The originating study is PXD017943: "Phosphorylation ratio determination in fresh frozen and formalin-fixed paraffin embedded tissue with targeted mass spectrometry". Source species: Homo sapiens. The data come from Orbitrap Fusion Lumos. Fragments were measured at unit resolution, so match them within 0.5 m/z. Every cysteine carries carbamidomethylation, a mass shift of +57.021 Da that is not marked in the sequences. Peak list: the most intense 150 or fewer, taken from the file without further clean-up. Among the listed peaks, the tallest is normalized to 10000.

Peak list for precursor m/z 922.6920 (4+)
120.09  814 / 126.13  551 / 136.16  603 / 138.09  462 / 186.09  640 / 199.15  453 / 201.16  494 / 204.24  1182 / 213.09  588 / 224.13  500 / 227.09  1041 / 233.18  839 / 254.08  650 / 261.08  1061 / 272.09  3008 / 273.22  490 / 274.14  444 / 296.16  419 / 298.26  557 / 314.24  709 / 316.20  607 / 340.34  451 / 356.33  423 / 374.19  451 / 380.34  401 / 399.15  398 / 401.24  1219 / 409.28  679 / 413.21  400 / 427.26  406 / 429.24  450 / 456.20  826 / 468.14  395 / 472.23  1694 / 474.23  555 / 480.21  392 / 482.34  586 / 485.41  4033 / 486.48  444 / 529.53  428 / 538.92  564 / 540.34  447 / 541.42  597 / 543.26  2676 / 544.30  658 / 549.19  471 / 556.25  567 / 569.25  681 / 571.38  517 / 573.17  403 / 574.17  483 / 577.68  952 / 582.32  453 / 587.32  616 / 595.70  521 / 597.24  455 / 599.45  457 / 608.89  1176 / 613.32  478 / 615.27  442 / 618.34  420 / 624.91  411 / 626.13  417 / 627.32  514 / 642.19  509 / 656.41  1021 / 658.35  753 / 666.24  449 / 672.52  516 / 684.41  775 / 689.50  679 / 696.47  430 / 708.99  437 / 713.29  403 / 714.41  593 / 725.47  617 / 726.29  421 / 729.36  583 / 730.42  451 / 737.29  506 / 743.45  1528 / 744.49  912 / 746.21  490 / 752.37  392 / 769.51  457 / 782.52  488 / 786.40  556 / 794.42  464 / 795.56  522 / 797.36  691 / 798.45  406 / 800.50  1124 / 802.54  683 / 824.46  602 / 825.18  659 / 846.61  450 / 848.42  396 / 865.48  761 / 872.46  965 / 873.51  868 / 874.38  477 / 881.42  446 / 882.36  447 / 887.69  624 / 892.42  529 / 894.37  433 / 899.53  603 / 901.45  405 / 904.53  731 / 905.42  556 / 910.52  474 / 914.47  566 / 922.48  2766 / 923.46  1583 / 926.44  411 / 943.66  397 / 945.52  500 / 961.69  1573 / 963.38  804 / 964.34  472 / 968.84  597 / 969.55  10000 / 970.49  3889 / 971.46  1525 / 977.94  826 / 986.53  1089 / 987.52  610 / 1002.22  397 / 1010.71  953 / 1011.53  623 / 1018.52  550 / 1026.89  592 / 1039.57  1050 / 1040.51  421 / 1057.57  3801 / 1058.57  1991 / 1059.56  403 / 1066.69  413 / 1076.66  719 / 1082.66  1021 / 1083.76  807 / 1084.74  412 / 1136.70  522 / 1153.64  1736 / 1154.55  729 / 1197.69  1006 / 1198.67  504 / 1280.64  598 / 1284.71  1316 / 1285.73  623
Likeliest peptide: FLLGPSGGAGEAPGS(+79.97)PDTEQALSALSDLPESLAAEPR, 65%; alternatively FLLGPSGGAGEAPGSPDTEQALS(+79.97)ALSDLPESLAAEPR, 20%; alternatively FLLGPSGGAGEAPGSPDT(+79.97)EQALSALSDLPESLAAEPR, 10%
Localization is not certain.
Protein match: Formin-2 (FMN2, Q9NZ56) | Species: Homo sapiens | Observed mass: 3686.739 Da
Matched peaks (best match): 120.09: imm. F, 233.18: a2, 261.08: b2, 272.09: y2, 374.19: b3, 401.24: y3, 472.23: y4, 485.41: y9(2+), 543.26: y5, 544.30: y5 isotope, 656.41: y6, 725.47: y7-H2O, 729.36: b8, 743.45: y7, 744.49: y7 isotope, 800.50: b9, 872.46: y8, 961.69: b21-H3PO4(2+), 969.55: y9, 970.49: y9 isotope, 986.53: b11, 987.52: b11 isotope, 1010.71: b21(2+), 1039.57: b12-H2O, 1040.51: b12-H2O isotope, 1057.57: b12, 1058.57: b12 isotope, 1082.66: y10, 1083.76: y10 isotope, 1153.64: b25-H3PO4(2+), 1197.69: y11, 1198.67: y11 isotope, 1280.64: b15-H3PO4, 1284.71: y12, 1285.73: y12 isotope